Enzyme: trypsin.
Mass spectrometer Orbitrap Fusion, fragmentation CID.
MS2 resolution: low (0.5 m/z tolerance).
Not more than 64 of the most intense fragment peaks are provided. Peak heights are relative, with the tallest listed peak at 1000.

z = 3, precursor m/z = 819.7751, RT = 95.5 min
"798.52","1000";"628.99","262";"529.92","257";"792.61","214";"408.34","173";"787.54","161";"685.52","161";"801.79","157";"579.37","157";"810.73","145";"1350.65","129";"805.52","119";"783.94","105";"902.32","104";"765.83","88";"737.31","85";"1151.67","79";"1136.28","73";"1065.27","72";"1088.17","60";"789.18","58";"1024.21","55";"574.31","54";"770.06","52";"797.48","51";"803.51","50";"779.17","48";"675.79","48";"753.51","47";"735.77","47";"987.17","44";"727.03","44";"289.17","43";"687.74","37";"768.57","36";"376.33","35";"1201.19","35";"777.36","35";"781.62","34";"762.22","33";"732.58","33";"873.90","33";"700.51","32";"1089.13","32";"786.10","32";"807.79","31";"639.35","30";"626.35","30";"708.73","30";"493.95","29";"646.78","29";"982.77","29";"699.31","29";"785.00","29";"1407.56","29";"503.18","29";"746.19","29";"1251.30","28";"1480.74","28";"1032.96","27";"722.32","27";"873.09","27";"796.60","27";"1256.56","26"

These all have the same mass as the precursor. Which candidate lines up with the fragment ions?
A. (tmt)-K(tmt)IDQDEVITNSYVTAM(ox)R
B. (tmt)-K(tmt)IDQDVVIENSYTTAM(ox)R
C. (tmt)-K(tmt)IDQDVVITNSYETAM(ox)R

Choice C, (tmt)-K(tmt)IDQDVVITNSYETAM(ox)R. b and y ions with a match: 7 for A, 12 for B and 17 for C.

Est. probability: 0.99
Identified fragments:
798.52 → b3-NH3
628.99 → b7++
529.92 → b5++
408.34 → b3++
787.54 → a3
685.52 → b8++
579.37 → b6++
783.94 → b10-H2O++
797.48 → b3-H2O
982.77 → b13++